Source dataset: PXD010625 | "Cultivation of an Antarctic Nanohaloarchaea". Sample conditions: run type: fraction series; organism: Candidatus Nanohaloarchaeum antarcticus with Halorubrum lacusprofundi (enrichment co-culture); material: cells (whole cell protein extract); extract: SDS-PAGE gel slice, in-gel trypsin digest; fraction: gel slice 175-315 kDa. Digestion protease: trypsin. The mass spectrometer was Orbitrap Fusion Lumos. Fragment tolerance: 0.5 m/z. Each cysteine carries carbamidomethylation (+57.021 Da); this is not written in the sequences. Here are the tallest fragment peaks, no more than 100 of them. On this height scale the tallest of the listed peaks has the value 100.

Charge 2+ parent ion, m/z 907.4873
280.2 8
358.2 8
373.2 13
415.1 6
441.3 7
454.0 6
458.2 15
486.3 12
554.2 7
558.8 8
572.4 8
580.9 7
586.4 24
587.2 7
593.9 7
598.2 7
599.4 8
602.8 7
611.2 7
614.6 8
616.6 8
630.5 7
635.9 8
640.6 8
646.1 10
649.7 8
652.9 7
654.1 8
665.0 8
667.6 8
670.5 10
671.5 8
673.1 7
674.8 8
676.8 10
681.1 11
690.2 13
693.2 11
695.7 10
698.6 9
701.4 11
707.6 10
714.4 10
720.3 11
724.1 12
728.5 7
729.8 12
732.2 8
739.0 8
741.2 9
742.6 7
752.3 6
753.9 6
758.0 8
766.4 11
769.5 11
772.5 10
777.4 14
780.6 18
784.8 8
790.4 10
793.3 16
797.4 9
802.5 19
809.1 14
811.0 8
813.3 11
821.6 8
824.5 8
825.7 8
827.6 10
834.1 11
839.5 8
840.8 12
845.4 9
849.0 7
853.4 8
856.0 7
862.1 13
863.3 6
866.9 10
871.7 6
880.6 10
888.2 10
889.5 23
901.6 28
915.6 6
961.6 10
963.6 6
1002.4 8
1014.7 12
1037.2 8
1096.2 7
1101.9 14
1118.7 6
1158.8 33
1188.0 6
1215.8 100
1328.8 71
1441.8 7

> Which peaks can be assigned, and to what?
- y6, 586.4
- y7 +D, 701.4
- y8 +T, 802.5
- y9 +V, 901.6
- y10 +I, 1014.7
- y12 +GS, 1158.8
- y13 +G, 1215.8
- y14 +I, 1328.8
- y14++, 665.0
- y15 +I, 1441.8
- b4, 373.2
- b5 +I, 486.3
- b6 +I, 599.4
- a9, 772.5
- a5 or y4, 458.2

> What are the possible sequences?
1) AGDEIIGGSIVTDGAALVR [near certain]

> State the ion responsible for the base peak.
m/z 1215.8 is assigned as y13, that is, the last 13 residues (GGSIVTDGAALVR), charge 1+.

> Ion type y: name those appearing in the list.
y6, y7, y8, y9, y10, y12, y13, y14 and y15.

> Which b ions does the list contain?
b4, b5 and b6.

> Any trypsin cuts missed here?
There are none.